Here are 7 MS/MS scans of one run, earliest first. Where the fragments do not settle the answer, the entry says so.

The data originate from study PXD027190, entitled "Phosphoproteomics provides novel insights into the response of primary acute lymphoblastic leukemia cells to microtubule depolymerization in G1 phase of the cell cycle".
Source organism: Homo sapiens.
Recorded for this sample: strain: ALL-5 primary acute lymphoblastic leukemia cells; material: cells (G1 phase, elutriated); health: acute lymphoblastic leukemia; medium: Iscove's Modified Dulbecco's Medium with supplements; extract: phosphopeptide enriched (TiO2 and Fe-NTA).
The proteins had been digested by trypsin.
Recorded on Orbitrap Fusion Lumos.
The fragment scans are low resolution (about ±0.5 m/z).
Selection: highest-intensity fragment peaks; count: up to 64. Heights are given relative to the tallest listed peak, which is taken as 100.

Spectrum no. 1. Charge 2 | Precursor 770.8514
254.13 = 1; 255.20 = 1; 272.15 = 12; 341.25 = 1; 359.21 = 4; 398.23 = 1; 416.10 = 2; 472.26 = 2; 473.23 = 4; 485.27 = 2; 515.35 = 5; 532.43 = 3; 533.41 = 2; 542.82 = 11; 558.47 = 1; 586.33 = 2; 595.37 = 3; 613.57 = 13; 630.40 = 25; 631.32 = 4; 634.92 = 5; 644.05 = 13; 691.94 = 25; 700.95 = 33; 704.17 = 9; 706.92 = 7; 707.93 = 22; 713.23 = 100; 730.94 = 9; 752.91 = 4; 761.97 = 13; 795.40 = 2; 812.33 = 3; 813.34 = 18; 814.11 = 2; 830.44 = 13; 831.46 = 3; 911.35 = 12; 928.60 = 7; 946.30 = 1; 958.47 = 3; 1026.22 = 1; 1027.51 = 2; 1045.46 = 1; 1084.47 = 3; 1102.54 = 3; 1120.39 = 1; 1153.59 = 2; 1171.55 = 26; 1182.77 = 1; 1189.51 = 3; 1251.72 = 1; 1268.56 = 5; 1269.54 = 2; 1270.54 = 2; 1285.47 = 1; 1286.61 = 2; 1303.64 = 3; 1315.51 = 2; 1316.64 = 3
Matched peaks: 1171.55 [b9-H3PO4]; 630.40 [b3]; 813.34 [y8-H3PO4]; 761.97 [prec-H2O²⁺]; 830.44 [b5]; 272.15 [y2]; 911.35 [y8]; 542.82 [y10-H3PO4²⁺ or b8-H2O²⁺]; 634.92 [b10-H3PO4²⁺]; 1268.56 [b10-H3PO4]; 515.35 [b2]; 359.21 [b1]; 631.32 [b3 isotope]; 958.47 [b6]; 831.46 [b5 isotope]; 1102.54 [b8]; 812.33 [b5-H2O]; 586.33 [b9-H3PO4²⁺]; 1027.51 [b7-H2O]; 485.27 [y5-H3PO4]; 254.13 [y2-H2O]; 341.25 [y3-H3PO4]; 398.23 [y4-H3PO4]
Match: [+229.1629]-ERDAEQSGS[+79.9663]PR (0.99)
Share of listed intensity explained: 37%
Neutral mass: 1539.688 Da

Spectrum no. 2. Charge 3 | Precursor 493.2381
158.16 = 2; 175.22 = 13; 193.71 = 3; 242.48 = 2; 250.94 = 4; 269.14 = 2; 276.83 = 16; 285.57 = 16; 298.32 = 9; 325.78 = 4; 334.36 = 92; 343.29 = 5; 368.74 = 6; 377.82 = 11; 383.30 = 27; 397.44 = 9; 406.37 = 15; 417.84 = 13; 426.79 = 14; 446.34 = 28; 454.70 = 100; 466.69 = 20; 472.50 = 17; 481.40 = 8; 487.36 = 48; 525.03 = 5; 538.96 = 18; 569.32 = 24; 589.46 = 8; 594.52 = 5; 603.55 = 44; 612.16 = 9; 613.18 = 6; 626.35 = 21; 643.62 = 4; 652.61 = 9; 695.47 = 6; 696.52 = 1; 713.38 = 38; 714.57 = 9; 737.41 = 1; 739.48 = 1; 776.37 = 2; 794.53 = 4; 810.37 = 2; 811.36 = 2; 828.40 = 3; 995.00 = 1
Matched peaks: 334.36 [b4-H3PO4²⁺]; 487.36 [prec-H2O³⁺]; 603.55 [b10-H3PO4²⁺]; 713.38 [y7]; 446.34 [b6-H2O²⁺]; 383.30 [b4²⁺]; 569.32 [y5]; 626.35 [y6]; 538.96 [b9-H3PO4²⁺]; 285.57 [y5²⁺]; 276.83 [b3-H3PO4²⁺ or y5-NH3²⁺]; 406.37 [b6-H3PO4²⁺ or y8-NH3²⁺]; 426.79 [b5²⁺]; 417.84 [b5-H2O²⁺]; 175.22 [y1]; 377.82 [b5-H3PO4²⁺]; 652.61 [b10²⁺]; 714.57 [y7 isotope]; 325.78 [b3²⁺]; 828.40 [y8]; 193.71 [b1²⁺]
Match: [+229.1629]-RPS[+79.9663]DSGPPAER (0.99)
Share of listed intensity explained: 66%
Neutral mass: 1476.692 Da

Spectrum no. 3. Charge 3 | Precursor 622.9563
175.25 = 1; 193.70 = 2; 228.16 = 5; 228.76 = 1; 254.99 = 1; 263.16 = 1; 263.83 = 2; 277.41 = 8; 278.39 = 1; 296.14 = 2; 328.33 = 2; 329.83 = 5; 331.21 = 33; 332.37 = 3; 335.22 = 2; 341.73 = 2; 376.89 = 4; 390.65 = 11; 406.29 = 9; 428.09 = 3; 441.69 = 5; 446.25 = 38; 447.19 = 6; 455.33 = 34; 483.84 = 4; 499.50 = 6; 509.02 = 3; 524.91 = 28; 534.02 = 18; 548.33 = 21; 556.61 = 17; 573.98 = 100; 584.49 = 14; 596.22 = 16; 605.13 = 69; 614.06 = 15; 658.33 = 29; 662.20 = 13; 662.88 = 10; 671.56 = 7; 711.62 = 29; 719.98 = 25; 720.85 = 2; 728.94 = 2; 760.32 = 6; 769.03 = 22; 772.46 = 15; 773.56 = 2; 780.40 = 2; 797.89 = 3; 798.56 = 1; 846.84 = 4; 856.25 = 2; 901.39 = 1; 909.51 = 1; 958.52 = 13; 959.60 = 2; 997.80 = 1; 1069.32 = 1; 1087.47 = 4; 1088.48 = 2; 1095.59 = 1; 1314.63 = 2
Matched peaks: 605.13 [b9-H3PO4²⁺ or b8²⁺]; 446.25 [y4]; 455.33 [b2-H3PO4 or b5²⁺]; 331.21 [y3]; 711.62 [b10²⁺]; 658.33 [y6]; 719.98 [b11-H3PO4²⁺]; 769.03 [b11²⁺]; 548.33 [b7²⁺]; 556.61 [b8-H3PO4²⁺]; 596.22 [b8-H2O²⁺]; 772.46 [y7]; 958.52 [y9]; 662.20 [b10-H3PO4²⁺]; 390.65 [b4²⁺]; 406.29 [b5-H3PO4²⁺]; 499.50 [b7-H3PO4²⁺]; 447.19 [y4 isotope]; 329.83 [y6²⁺]; 228.16 [b2-H3PO4²⁺]; 483.84 [b6²⁺]; 846.84 [b13²⁺]; 1087.47 [y10]; 341.73 [b4-H3PO4²⁺]; 193.70 [b1²⁺]; 773.56 [y7 isotope]; 1088.48 [y10 isotope]; 959.60 [y9 isotope]; 1314.63 [y12]; 780.40 [b4]; 1095.59 [b7]; 901.39 [y8]
Match: [+229.1629]-RS[+79.9663]VQEGENPDDGVR (0.99)
Share of listed intensity explained: 64%
Neutral mass: 1865.847 Da

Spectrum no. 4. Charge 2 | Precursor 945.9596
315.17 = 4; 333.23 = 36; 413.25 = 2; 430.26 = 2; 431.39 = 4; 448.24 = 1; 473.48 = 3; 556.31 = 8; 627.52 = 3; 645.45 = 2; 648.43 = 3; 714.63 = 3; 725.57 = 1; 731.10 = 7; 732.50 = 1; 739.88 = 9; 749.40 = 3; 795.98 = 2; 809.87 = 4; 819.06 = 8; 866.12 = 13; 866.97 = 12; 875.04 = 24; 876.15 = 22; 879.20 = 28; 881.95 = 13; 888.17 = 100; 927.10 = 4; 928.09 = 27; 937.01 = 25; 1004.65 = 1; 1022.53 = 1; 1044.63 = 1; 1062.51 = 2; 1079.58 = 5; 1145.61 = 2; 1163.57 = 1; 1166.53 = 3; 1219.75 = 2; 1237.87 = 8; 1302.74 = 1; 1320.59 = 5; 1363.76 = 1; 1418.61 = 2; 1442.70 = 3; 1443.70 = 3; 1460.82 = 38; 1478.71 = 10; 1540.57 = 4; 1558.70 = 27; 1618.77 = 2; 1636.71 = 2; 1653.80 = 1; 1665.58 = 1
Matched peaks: 1460.82 [b13-H3PO4]; 333.23 [y3]; 1558.70 [b13]; 937.01 [prec-H2O²⁺]; 1237.87 [y13]; 556.31 [b3-H3PO4]; 731.10 [b13-H3PO4²⁺]; 1079.58 [y11]; 1320.59 [y14-H3PO4]; 315.17 [y3-H2O]; 1540.57 [b13-H2O]; 809.87 [b15-H3PO4²⁺]; 431.39 [y4-NH3]; 749.40 [y7]; 627.52 [b4-H3PO4]; 1166.53 [y12]; 714.63 [b5-H3PO4]; 648.43 [y6]; 1219.75 [y13-H2O]; 1618.77 [b15-H3PO4]; 1145.61 [b10-H3PO4]; 448.24 [y4]; 1044.63 [b9-H3PO4]
Match: [+229.1629]-SRT[+79.9663]ASGSSVTSLDGTR (0.75); [+229.1629]-SRTAS[+79.9663]GSSVTSLDGTR (0.15); [+229.1629]-S[+79.9663]RTASGSSVTSLDGTR (0.05)
Neutral mass: 1889.905 Da

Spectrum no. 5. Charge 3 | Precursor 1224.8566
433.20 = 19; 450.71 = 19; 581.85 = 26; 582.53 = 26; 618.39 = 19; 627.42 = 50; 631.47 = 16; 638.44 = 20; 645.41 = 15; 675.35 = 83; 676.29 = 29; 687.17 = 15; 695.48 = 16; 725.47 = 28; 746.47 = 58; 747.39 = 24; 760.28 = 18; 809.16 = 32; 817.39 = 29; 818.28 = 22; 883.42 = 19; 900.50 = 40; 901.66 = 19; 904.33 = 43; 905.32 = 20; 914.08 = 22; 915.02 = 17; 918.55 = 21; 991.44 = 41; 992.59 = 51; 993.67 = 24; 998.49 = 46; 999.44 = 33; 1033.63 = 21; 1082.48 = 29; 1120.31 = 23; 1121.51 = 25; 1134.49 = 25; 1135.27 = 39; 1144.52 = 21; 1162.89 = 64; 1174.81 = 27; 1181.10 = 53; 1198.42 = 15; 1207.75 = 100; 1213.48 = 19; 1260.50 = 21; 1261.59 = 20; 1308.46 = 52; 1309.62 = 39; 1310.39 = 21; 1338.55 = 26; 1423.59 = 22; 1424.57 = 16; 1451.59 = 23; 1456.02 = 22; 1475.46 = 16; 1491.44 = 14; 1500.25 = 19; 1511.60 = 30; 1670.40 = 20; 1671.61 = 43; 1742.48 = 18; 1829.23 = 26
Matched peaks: 675.35 [y7]; 746.47 [y8]; 1308.46 [y14]; 627.42 [b4-H3PO4]; 998.49 [b7]; 904.33 [y10]; 991.44 [y11]; 900.50 [b7-H3PO4]; 1309.62 [y14 isotope]; 999.44 [b7 isotope]; 676.29 [y7 isotope]; 817.39 [y9]; 725.47 [b4]; 581.85 [b9-H3PO4²⁺]; 1338.55 [y26²⁺]; 747.39 [y8 isotope]; 1120.31 [y12]; 1423.59 [y15]; 1260.50 [b9]; 638.44 [b10-H3PO4²⁺]; 1261.59 [b9 isotope]; 905.32 [y10 isotope]; 901.66 [b7-H3PO4 isotope]; 618.39 [y6]; 433.20 [y4]; 883.42 [b6]; 450.71 [b7-H3PO4²⁺]; 1424.57 [y15 isotope]
Match: [+229.1629]-RGS[+79.9663]DASDFDLLETQSAC[+57.0215]SDTSESSAAGGQGNSR (0.55); [+229.1629]-RGSDAS[+79.9663]DFDLLETQSAC[+57.0215]SDTSESSAAGGQGNSR (0.40)
Neutral mass: 3671.548 Da

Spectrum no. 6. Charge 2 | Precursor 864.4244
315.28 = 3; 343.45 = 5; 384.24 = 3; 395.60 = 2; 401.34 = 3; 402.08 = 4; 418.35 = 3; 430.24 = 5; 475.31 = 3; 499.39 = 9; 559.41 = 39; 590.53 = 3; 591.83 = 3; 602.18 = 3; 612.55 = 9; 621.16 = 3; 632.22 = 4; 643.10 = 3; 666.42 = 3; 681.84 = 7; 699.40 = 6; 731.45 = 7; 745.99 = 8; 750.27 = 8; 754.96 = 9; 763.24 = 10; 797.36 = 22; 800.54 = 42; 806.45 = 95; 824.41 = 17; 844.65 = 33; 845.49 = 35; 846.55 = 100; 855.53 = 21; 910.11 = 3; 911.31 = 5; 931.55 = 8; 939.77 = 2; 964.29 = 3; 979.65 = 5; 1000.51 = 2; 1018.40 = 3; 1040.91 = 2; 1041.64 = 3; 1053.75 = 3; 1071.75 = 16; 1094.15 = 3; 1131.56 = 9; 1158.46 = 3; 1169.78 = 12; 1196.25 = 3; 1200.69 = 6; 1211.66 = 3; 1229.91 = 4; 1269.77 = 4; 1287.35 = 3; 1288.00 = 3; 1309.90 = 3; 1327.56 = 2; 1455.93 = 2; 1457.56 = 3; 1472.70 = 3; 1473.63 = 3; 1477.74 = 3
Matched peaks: 559.41 [y5]; 844.65 [y8]; 797.36 [b5]; 855.53 [prec-H2O²⁺]; 1071.75 [b9-H3PO4]; 1169.78 [b9]; 612.55 [b4-H3PO4]; 1131.56 [y11]; 499.39 [b3-H3PO4]; 931.55 [y9]; 731.45 [y7]; 699.40 [b5-H3PO4]; 1200.69 [y12-H3PO4]; 343.45 [b1]; 430.24 [b2]; 979.65 [b7-H2O]; 1229.91 [b11-H3PO4]; 401.34 [y3]; 315.28 [a1]; 384.24 [y3-NH3]; 1000.51 [y10-H2O]; 1327.56 [b11]; 1455.93 [b13-H3PO4]
Match: [+229.1629]-LSS[+79.9663]LSSLGDSAPER (0.90); [+229.1629]-LSSLS[+79.9663]SLGDSAPER (0.05)
Share of listed intensity explained: 35%
Neutral mass: 1726.834 Da

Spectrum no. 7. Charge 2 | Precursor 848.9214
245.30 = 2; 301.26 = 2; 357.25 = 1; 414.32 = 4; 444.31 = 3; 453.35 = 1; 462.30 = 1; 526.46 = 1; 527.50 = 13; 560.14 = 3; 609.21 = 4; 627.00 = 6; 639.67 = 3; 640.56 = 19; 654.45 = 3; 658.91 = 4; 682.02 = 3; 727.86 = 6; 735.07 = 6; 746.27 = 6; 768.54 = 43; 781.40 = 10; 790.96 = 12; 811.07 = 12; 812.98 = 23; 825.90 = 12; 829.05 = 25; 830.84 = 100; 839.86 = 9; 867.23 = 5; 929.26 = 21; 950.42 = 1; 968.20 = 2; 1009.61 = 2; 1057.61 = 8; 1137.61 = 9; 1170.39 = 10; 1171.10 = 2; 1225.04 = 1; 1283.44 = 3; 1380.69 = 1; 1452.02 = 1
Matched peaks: 768.54 [b5]; 929.26 [y9]; 640.56 [b4]; 527.50 [b3]; 1170.39 [y11]; 839.86 [prec-H2O²⁺]; 1137.61 [b9]; 1057.61 [y10]; 414.32 [b2]; 560.14 [y5]; 1283.44 [y12]; 1009.61 [b8]; 301.26 [b1]; 462.30 [y5-H3PO4]; 1380.69 [b12-H3PO4]
Match: [+229.1629]-ALLLQGPSQSSS[+79.9663]EA (0.55); [+229.1629]-ALLLQGPSQSS[+79.9663]SEA (0.30); [+229.1629]-ALLLQGPSQS[+79.9663]SSEA (0.10)
Neutral mass: 1695.828 Da